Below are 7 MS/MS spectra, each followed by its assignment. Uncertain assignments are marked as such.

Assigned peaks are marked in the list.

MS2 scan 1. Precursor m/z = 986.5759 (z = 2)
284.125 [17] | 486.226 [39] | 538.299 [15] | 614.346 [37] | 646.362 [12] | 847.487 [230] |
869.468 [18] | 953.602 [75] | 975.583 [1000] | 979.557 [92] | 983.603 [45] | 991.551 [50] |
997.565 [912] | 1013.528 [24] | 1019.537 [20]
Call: unknown
Measured neutral mass: 1971.137 Da

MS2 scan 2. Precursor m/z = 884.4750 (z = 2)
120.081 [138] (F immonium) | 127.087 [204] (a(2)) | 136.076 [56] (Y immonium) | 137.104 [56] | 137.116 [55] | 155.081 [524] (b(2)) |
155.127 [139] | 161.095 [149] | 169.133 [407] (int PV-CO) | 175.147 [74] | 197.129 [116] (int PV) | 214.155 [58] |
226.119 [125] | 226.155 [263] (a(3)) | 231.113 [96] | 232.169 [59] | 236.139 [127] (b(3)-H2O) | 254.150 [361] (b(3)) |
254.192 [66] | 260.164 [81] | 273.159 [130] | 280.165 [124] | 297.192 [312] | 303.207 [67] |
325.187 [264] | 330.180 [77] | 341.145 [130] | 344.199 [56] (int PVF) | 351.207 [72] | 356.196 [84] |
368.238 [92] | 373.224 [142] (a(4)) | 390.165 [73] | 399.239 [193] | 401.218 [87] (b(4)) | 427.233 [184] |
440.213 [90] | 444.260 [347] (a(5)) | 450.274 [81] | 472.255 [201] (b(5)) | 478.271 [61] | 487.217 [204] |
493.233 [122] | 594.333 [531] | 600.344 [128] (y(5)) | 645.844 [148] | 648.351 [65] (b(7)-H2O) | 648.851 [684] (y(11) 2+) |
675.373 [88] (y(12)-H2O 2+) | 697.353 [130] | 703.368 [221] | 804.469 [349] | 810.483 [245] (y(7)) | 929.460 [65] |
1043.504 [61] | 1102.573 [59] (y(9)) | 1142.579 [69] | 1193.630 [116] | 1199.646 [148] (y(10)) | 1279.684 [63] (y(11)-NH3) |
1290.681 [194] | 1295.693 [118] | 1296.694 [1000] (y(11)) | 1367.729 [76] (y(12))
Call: GPVFAPPYEPLPE[Methyl]NVK
Posterior probability: 0.85
Elemental formula: C85H126N18O23; Theoretical neutral mass: 1766.9243 Da; Mass error: +6.3 ppm; Organism: Homo sapiens; Measured neutral mass: 1766.935 Da

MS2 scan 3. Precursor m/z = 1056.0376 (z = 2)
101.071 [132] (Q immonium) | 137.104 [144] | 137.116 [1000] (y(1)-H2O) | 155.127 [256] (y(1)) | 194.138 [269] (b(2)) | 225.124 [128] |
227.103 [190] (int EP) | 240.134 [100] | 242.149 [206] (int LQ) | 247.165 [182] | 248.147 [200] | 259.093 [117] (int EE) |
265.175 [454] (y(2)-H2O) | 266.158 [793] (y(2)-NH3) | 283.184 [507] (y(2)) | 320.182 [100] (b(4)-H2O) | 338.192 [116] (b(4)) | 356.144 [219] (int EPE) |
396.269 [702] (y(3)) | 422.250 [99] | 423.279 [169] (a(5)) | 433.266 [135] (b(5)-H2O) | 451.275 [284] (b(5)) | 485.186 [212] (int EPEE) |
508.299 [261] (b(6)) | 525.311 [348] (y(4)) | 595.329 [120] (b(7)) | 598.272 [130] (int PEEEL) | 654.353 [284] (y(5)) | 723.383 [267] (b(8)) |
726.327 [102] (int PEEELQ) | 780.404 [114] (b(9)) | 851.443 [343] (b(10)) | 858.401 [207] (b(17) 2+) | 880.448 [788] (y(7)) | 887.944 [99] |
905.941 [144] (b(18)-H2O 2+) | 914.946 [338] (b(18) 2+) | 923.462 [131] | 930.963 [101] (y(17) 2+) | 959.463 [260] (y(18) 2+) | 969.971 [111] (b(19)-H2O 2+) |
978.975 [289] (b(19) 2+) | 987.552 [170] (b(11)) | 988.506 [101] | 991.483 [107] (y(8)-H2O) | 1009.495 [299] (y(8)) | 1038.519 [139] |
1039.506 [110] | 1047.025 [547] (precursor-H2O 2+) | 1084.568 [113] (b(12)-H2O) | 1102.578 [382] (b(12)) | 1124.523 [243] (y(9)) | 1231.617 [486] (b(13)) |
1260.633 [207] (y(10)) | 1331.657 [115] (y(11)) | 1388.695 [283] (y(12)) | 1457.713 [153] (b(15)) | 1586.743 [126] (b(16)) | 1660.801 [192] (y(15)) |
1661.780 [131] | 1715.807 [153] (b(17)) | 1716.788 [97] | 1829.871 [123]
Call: GK[Label:13C(6)15N(2)]GSLGSQGAK[Label:13C(6)15N(2)]DEPEEELQK[Label:13C(6)15N(2)]
Posterior probability: 0.99
Elemental formula: C68[13C]18H143N19[15N]6O35; Theoretical neutral mass: 2110.0604 Da; Mass error: +0.1 ppm; Organism: Homo sapiens; Measured neutral mass: 2110.061 Da

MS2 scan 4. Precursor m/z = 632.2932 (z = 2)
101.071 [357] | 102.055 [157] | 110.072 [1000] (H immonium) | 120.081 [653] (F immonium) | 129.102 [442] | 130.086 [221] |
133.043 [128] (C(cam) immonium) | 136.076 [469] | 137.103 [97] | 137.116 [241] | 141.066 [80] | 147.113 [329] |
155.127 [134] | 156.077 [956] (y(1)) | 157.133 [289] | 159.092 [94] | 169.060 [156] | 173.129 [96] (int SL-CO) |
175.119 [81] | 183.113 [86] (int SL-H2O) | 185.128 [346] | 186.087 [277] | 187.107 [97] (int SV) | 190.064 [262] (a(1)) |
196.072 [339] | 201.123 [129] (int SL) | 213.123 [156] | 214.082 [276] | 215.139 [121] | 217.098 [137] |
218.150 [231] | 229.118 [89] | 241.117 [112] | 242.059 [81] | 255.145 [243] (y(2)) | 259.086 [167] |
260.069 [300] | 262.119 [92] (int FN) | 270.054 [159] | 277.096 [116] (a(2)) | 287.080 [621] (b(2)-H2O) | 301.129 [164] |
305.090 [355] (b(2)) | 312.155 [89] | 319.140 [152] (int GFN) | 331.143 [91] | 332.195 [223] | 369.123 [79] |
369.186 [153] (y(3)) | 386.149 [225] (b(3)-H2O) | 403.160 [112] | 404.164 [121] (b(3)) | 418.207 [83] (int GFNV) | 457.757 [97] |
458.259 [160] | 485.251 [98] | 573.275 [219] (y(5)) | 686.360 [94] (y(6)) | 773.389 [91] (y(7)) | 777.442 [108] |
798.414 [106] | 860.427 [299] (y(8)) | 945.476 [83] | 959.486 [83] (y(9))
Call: [Carbamidomethyl]-C[Carbamidomethyl]SVSSLGFNVH
Posterior probability: 0.70
Measured neutral mass: 1262.572 Da

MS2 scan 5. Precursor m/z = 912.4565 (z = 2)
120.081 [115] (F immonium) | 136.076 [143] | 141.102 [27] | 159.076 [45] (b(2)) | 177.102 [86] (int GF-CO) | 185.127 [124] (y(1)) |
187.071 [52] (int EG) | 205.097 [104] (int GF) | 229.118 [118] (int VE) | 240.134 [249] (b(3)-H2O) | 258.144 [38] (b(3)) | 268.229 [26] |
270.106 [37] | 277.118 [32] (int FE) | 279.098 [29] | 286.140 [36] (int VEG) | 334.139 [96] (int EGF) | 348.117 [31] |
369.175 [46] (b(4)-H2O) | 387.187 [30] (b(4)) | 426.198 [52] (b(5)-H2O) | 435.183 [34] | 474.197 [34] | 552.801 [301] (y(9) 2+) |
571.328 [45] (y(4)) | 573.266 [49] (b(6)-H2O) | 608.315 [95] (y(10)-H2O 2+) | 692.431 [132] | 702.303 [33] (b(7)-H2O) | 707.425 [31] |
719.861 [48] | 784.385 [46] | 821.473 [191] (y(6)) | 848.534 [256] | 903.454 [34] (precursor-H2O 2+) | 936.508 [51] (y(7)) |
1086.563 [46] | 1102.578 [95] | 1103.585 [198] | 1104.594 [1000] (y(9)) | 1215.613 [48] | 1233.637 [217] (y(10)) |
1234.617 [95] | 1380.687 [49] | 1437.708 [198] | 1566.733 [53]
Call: GTVEGFEPADNK[Label:13C(6)15N(2)]C[Carbamidomethyl]LLR[Label:13C(6)15N(4)]
Posterior probability: 0.99
Elemental formula: C65[13C]12H124N16[15N]6O26S; Theoretical neutral mass: 1822.9003 Da; Mass error: -1.0 ppm; Organism: Homo sapiens; Measured neutral mass: 1822.898 Da

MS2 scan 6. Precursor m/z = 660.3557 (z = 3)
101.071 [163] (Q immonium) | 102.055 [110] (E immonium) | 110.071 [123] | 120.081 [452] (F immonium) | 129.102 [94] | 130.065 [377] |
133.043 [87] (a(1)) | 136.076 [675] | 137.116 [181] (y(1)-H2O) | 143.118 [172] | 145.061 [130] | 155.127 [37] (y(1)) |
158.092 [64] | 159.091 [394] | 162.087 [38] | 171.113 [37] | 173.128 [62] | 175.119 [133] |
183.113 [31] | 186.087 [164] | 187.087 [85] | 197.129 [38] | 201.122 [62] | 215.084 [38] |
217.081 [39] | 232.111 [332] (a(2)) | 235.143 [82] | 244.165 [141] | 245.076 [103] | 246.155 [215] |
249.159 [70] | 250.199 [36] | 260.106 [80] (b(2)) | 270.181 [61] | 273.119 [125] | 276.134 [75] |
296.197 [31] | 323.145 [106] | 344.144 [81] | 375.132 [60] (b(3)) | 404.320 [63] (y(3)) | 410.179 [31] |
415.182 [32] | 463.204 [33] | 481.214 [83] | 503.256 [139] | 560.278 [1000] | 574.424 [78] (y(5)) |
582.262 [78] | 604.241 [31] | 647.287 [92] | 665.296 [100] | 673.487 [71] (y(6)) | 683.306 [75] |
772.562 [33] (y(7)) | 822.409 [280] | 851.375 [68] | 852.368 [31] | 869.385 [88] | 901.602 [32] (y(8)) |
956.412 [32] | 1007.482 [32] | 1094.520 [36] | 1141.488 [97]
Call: C[Carbamidomethyl]VDEVAFQEEVVAVLK[Label:13C(6)15N(2)]K[Label:13C(6)15N(2)]
Posterior probability: 0.85
Elemental formula: C75[13C]12H143N17[15N]4O28S; Theoretical neutral mass: 1978.0416 Da; Mass error: +1.8 ppm; Organism: Homo sapiens; Measured neutral mass: 1978.045 Da

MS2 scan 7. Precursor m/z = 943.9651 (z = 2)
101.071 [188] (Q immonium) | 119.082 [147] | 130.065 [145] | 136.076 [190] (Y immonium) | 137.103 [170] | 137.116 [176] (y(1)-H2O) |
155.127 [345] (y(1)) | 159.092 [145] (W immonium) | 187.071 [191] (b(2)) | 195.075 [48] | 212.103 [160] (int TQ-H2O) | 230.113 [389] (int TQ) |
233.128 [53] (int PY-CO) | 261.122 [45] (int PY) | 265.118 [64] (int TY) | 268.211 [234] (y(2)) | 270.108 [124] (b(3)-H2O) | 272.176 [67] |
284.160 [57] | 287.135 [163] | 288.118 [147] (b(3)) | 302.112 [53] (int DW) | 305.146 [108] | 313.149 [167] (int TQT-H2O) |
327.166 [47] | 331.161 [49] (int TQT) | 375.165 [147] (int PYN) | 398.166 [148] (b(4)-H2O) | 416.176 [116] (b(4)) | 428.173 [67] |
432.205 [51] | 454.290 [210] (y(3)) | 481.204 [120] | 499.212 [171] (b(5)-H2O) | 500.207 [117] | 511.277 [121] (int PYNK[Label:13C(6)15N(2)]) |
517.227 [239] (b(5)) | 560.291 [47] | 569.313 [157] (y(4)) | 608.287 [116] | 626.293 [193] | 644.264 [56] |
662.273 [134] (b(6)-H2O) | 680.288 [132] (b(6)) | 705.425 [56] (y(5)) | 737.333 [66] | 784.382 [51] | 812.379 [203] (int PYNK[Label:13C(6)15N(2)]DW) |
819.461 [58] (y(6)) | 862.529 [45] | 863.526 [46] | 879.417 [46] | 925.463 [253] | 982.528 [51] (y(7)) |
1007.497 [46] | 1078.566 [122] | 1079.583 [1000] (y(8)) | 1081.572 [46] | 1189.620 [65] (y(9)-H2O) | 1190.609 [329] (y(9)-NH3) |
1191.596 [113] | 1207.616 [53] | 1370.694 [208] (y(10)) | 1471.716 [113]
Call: ADTQTYQPYNK[Label:13C(6)15N(2)]DWIK[Label:13C(6)15N(2)]
Posterior probability: 0.99
Elemental formula: C73[13C]12H123N17[15N]4O27; Theoretical neutral mass: 1885.9181 Da; Mass error: -1.3 ppm; Organism: Homo sapiens; Measured neutral mass: 1885.916 Da

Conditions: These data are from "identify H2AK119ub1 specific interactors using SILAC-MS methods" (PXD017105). Species: Homo sapiens. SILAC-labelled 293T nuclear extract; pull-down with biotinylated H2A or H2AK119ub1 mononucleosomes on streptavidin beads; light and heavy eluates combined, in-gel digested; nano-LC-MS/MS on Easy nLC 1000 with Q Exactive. Conditions of this sample: strain: HEK293T; material: nuclear extract pull-down; extract: mononucleosome pull-down, in-gel digest; bait: H2AK119ub1 mononucleosome and unmodified H2A mononucleosome mixed. Proteolysis: trypsin. Precursors were fragmented using HCD; instrument: Q Exactive.